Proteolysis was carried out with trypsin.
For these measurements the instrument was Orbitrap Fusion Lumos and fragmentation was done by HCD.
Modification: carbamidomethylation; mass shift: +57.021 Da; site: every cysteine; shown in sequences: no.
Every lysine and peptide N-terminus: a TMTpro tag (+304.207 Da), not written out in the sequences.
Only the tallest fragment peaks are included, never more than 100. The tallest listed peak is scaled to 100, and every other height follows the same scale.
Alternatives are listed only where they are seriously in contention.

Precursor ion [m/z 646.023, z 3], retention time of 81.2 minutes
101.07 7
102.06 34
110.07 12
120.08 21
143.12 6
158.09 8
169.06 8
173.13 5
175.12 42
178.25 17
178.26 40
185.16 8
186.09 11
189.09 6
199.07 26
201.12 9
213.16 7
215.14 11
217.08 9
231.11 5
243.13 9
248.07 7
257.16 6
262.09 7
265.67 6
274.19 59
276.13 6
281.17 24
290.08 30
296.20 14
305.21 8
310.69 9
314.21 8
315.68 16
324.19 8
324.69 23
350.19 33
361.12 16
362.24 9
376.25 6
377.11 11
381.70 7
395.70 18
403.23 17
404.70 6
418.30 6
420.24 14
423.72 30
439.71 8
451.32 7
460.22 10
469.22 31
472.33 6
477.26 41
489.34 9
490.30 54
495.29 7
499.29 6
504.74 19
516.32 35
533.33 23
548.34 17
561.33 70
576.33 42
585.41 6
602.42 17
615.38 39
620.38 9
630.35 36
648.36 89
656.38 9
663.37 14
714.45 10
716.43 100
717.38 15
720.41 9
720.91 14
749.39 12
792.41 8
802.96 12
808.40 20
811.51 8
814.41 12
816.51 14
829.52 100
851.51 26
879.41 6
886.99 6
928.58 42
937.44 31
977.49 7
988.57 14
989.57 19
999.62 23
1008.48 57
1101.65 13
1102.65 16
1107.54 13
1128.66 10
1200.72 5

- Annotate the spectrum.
  175.12 is y1 +R | 274.19 is y2 +V | 403.23 is y3 +E | 516.32 is y4 +L | 615.38 is y5 +V | 716.43 is y6 +T | 829.52 is y7 +L | 928.58 is y8 +V | 999.62 is y9 +A | 1128.66 is y10 +E | 362.24 is b1 +G | 490.30 is b2 +Q | 561.33 is b3 +A | 648.36 is b4 +S | 808.40 is b5 +C | 937.44 is b6 +E | 1008.48 is b7 +A | 1107.54 is b8 +V | 158.09 is y1-17 | 257.16 is y2-17 | 499.29 is y4-17 | 811.51 is y7-18 | 630.35 is b4-18 | 173.13 is TV-28 internal | 185.16 is VL-28 internal | 201.12 is TV internal | 213.16 is VL internal | 215.14 is LT internal | 243.13 is LE internal | 248.07 is SC internal | 262.09 is CE-28 internal | 290.08 is CE internal | 296.20 is VLT-18 internal | 314.21 is VLT internal | 361.12 is CEA internal | 377.11 is SCE internal | 101.07 is immonium Q | 102.06 is immonium E | 305.21 is cleaved tag

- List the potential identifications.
  GQASCEAVLTVLEVR (99%)
Likely co-fragmented peptide: DGVSEGQFQQVLHHELLAIR, charge 4, m/z 645.85; its peaks: 472.33 is y4 | 477.26 is b2 | 576.33 is b3 | 585.41 is y5 | 663.37 is b4 | 714.45 is y6 | 792.41 is b5 | 851.51 is y7 | 977.49 is b7 | 988.57 is y8 | 1101.65 is y9 | 1200.72 is y10